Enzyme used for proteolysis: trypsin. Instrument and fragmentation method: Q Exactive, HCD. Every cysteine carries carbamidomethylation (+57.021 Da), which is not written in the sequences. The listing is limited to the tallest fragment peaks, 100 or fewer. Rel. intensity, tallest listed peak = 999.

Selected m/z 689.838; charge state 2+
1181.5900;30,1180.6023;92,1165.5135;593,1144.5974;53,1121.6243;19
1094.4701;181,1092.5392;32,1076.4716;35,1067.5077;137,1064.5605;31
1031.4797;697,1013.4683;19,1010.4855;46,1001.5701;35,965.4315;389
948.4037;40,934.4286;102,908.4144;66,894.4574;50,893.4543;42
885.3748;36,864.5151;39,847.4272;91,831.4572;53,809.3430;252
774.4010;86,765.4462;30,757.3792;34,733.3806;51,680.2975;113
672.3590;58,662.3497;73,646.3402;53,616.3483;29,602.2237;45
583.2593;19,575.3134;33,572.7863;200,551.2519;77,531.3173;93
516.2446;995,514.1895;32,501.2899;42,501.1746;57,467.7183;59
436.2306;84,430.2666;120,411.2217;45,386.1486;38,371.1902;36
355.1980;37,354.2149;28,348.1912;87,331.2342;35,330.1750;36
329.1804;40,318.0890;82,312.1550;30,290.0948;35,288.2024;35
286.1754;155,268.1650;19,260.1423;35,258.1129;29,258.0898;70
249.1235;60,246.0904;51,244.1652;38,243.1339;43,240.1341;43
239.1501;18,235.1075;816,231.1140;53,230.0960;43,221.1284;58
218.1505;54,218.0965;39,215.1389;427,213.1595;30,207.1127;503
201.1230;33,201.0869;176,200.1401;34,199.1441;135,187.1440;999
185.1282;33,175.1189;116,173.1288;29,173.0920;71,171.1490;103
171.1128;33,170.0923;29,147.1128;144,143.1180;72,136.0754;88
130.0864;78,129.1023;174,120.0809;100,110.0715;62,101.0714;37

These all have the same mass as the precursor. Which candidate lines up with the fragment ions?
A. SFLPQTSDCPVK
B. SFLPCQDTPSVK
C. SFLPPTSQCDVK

It's B: SFLPCQDTPSVK. Tally of matched b and y ions: 8 for A, 12 for B and 8 for C.

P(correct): 99%
Ions assigned: 101.0714 (immonium Q); 120.0809 (immonium F); 129.1023 (y1-H2O); 130.0864 (y1-NH3); 147.1128 (y1); 207.1127 (a2); 235.1075 (b2); 348.1912 (b3); 386.1486 (int. PCQ); 430.2666 (y4); 467.7183 (y8 2+); 501.1746 (int. PCQD); 516.2446 (y9 2+); 531.3173 (y5); 572.7863 (y10 2+); 602.2237 (int. PCQDT); 646.3402 (y6); 757.3792 (y7-NH3); 774.4010 (y7); 934.4286 (y8); 1013.4683 (y9-H2O); 1031.4797 (y9)
Probable second peptide in the scan: TIAEGVEEDFNR/2 at m/z 690.33, with 175.1189 (y1); 215.1389 (b2); 286.1754 (b3); 436.2306 (y3); 680.2975 (y5); 809.3430 (y6); 908.4144 (y7); 965.4315 (y8); 1094.4701 (y9); 1165.5135 (y10)